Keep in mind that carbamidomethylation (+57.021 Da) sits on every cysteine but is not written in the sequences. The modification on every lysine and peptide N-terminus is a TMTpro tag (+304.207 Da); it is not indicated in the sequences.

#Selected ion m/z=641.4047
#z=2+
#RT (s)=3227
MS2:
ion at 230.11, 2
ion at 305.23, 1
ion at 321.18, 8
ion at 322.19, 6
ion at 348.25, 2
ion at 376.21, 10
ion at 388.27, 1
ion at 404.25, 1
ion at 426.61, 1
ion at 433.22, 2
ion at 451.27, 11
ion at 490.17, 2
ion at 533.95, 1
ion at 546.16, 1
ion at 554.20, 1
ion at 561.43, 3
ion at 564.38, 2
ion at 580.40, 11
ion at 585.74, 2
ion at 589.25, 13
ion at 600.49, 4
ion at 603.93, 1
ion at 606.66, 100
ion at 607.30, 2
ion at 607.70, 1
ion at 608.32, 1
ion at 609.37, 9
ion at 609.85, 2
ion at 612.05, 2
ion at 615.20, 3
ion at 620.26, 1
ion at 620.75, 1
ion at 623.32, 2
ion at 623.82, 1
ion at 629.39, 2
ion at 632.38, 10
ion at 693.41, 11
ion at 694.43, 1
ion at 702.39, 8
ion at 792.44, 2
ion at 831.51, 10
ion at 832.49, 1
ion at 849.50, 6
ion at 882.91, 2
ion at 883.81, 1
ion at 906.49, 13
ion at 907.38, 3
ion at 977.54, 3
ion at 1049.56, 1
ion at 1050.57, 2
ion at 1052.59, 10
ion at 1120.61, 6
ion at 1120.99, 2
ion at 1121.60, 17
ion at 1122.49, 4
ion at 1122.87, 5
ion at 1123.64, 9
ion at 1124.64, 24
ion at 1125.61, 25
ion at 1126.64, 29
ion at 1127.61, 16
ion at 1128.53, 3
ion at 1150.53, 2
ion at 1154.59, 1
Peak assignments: 451.27 = y1 +K, 580.40 = y2 +E, 693.41 = y3 +I, 792.44 = y4 +V, 849.50 = y5 +G, 906.49 = y6 +G, 376.21 = b1 +A, 490.17 = b3 +GG, 589.25 = b4 +V, 702.39 = b5 +I, 831.51 = b6 or y5-H2O, 632.38 = precursor-H2O²⁺, 694.43 = y3 M+1, 907.38 = y6 M+1
Proposed peptides:
1. AGGVIEK: confident
Modifications: only the fixed ones
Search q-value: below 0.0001

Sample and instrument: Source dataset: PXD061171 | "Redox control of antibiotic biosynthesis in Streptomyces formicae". This one is from Streptomyces formicae. Sample conditions: material: whole-cell biomass; medium: SFM agar; time: 5 days growth. Protease for the digest: trypsin. Spectra were recorded on Orbitrap Eclipse using CID fragmentation. Fragment masses are of low resolution, good to about 0.5 m/z.